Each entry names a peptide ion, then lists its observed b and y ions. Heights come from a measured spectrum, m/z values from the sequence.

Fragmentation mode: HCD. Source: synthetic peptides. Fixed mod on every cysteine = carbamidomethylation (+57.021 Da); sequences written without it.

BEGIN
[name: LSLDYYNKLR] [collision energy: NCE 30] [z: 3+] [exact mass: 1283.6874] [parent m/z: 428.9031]
m/z (Th)      norm. int.    label
175.12        1925          y_1
201.12        4948          b_2
265.67        79            y_4^2
288.20        1271          y_2
347.21        1185          y_5^2
416.30        1481          y_3
428.74        4428          y_6^2
429.23        2051          b_4
486.25        4846          y_7^2
530.34        5102          y_4
542.79        3459          y_8^2
586.31        5580          y_9^2
693.40        7411          y_5
856.47        5366          y_6
971.49        9999          y_7
997.50        96            b_8
1084.58       101           y_8
END

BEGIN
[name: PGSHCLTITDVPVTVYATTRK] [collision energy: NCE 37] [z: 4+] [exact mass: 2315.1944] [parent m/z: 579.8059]
m/z (Th)      norm. int.    label
147.11        4655          y_1
155.08        1423          b_2
190.09        662           b_4^2
242.11        683           b_3
253.16        1187          y_4^2
270.11        2102          b_5^2
280.16        4865          y_7^3
326.65        1341          b_6^2
370.21        1396          y_6^2
377.17        2573          b_7^2
379.17        951           b_4
433.71        1195          b_8^2
470.27        704           y_8^2
505.31        2632          y_4
539.20        2019          b_5
541.75        8686          b_10^2
568.33        4931          y_10^2
576.35        5966          y_5
591.28        1949          b_11^2
617.86        845           y_11^2
652.29        2082          b_6
739.41        9999          y_6
753.33        3117          b_7
838.48        3835          y_7
939.53        6108          y_8
1038.59       1102          y_9
1082.49       3064          b_10
1135.65       5263          y_10
1181.56       1412          b_11
END

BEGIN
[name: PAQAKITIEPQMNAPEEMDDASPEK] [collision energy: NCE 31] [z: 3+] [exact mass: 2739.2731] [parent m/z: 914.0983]
m/z (Th)      norm. int.    label
147.11        1229          y_1
169.10        2329          b_2
297.16        2993          b_3
368.19        2910          b_4
373.21        5205          y_3
460.24        1922          y_4
496.29        2218          b_5
525.30        1579          b_10^2
531.28        1857          y_5
589.33        2712          b_11^2
609.37        1950          b_6
624.26        2722          y_11^2
646.30        1122          y_6
659.78        929           y_12^2
710.42        1232          b_7
747.39        873           b_14^2
761.33        1139          y_7
823.50        1902          b_8
892.37        1360          y_8
952.55        6503          b_9
1021.41       2157          y_9
1150.46       1203          y_10
1177.66       1249          b_11
1247.51       9999          y_11
1318.55       2597          y_12
1432.59       1522          y_13
1563.63       1017          y_14
END

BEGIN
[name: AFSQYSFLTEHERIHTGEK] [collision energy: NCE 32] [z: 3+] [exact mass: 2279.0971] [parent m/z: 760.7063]
m/z (Th)      norm. int.    label
147.11        2695          y_1
219.11        3188          b_2
306.14        1806          b_3
333.18        1849          y_3
434.22        4394          y_4
553.79        1467          y_9^2
571.28        2162          y_5
618.31        1503          y_10^2
668.83        1310          y_11^2
725.38        3386          y_12^2
798.91        2075          y_13^2
840.47        1483          y_7
842.43        9999          y_14^2
923.95        7182          b_15^2
923.96        7182          y_15^2
1031.50       5532          y_17^2
1106.57       1374          y_9
1235.61       2015          y_10
END

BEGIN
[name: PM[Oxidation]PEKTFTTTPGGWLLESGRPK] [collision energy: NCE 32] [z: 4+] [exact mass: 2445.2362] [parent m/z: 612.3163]
m/z (Th)      norm. int.    label
147.11        1849          y_1
153.10        2002          y_4^3
225.13        318           y_6^3
244.17        1423          y_2
245.10        7553          b_2
272.66        390           y_5^2
337.19        749           y_6^2
393.73        2090          y_7^2
424.20        376           b_7^2
432.91        305           y_12^3
450.27        1034          y_8^2
457.29        1941          y_4
471.19        458           b_4
544.32        7787          y_5
571.82        348           y_10^2
575.78        846           b_10^2
599.29        402           b_5
600.33        879           y_11^2
648.86        5112          y_12^2
652.81        381           b_12^2
673.36        9999          y_6
681.32        2047          b_13^2
699.38        1057          y_13^2
734.72        923           y_20^3
749.90        530           y_14^2
767.38        638           b_21^3
774.36        1701          b_14^2
786.45        7353          y_7
800.43        1066          y_15^2
830.91        704           b_15^2
899.53        1179          y_8
1150.57       547           b_21^2
1296.71       448           y_12
1361.64       437           b_13
END

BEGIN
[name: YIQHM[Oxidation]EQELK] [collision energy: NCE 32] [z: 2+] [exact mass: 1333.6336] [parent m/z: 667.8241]
m/z (Th)      norm. int.    label
147.11        7758          y_1
260.20        9047          y_2
277.15        6391          b_2
389.24        2517          y_3
405.21        5024          b_3
465.72        3476          y_7^2
517.30        3193          y_4
529.75        3076          y_8^2
542.27        2954          b_4
646.34        4458          y_5
793.38        4543          y_6
930.43        9999          y_7
1058.49       6493          y_8
1075.45       6996          b_8
1188.54       3239          b_9
END

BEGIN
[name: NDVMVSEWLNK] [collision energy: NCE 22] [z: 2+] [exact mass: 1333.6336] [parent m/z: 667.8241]
m/z (Th)      norm. int.    label
147.11        506           y_1
230.08        4934          b_2
261.16        1418          y_2
329.15        9999          b_3
374.24        734           y_3
460.19        3513          b_4
503.75        192           y_8^2
553.29        577           y_9^2
559.25        2441          b_5
610.80        142           y_10^2
646.29        394           b_6
689.36        1004          y_5
775.33        172           b_7
776.39        6542          y_6
875.46        5961          y_7
961.41        349           b_8
1006.50       9564          y_8
1074.49       465           b_9
1105.57       2517          y_9
1188.54       179           b_10
1220.60       143           y_10
END

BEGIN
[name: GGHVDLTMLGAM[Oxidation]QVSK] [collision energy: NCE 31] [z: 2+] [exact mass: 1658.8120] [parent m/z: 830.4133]
m/z (Th)      norm. int.    label
147.11        817           y_1
234.14        1893          y_2
252.11        9999          b_3
333.21        908           y_3
351.18        4907          b_4
461.27        668           y_4
466.20        4245          b_5
491.24        264           b_10^2
579.29        3986          b_6
608.31        1187          y_5
679.34        322           y_6
680.34        4528          b_7
736.37        3852          y_7
757.36        271           b_15^2
773.39        1893          y_14^2
811.38        1871          b_8
849.45        2491          y_8
924.46        2754          b_9
980.49        2907          y_9
981.48        1594          b_10
1052.52       1268          b_11
1081.54       4497          y_10
1194.62       1505          y_11
1199.55       353           b_12
1309.65       5268          y_12
1408.72       1570          y_13
1426.68       245           b_14
END

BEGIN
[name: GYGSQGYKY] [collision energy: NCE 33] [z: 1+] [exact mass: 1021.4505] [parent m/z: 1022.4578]
m/z (Th)      norm. int.    label
221.09        4707          b_2
278.11        5463          b_3
310.18        9999          y_2
365.15        2319          b_4
473.24        2666          y_3
493.20        4445          b_5
530.26        8344          y_4
550.23        3303          b_6
658.32        2385          y_5
713.29        2524          b_7
802.37        7885          y_7
END

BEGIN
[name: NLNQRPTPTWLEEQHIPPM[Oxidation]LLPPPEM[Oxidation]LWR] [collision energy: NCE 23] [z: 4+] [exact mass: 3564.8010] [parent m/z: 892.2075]
m/z (Th)      norm. int.    label
175.12        439           y_1
228.13        462           b_2
424.21        260           y_6^2
472.74        976           y_7^2
511.77        302           b_9^2
521.26        8671          y_8^2
577.80        339           y_9^2
604.81        601           b_10^2
621.32        222           y_4
653.33        593           b_16^3
661.35        516           b_11^2
685.69        729           b_17^3
725.88        240           b_12^2
767.05        1997          b_19^3
790.40        363           b_13^2
804.74        242           b_20^3
824.44        227           b_7
847.41        771           y_6
854.43        238           b_14^2
922.96        665           b_15^2
944.47        1171          y_7
979.50        3393          b_16^2
1022.54       348           b_9
1028.02       732           b_17^2
1041.52       9999          y_8
1058.54       315           y_17^2
1075.55       295           y_26^3
1076.55       275           b_18^2
1150.07       3413          b_19^2
1154.60       309           y_9
1206.61       3244          b_20^2
1208.62       892           b_10
1263.15       2380          b_21^2
1957.99       511           b_16
END

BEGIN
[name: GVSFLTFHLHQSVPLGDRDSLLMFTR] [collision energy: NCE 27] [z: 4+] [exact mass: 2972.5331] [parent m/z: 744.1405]
m/z (Th)      norm. int.    label
157.10        2624          b_2
175.12        2169          y_1
244.13        2213          b_3
391.20        693           b_4
569.81        917           y_9^2
570.30        1544          b_10^2
634.33        998           b_11^2
677.85        1240          b_12^2
695.70        556           y_18^3
741.39        1582          y_19^3
752.40        628           b_7
760.90        4768          y_13^2
769.73        1166          b_21^3
790.41        1993          y_20^3
810.43        895           y_14^2
824.09        6508          y_21^3
832.45        1665          b_15^2
853.95        709           y_15^2
861.79        4443          y_22^3
867.48        759           y_7
910.81        2610          y_23^3
917.98        1781          y_16^2
918.48        2688          b_17^2
939.82        9999          y_24^3
982.50        2514          y_8
1043.05       1301          y_18^2
END